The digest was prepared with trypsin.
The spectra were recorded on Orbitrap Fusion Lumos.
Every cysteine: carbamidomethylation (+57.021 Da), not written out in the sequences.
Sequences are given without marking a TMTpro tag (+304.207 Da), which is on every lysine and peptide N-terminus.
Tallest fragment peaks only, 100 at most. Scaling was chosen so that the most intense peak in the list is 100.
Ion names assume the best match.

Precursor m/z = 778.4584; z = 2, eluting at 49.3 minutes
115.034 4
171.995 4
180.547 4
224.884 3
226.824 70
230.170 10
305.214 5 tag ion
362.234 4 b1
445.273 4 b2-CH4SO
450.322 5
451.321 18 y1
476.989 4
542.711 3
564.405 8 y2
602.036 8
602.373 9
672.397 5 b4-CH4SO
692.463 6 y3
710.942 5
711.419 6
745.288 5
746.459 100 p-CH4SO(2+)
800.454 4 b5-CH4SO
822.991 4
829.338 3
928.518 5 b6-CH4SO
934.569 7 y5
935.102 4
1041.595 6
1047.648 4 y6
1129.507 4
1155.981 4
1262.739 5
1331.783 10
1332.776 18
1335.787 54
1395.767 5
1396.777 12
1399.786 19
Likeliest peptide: GM(ox)LNQQLK [highly likely]
Intensity explained: 37%
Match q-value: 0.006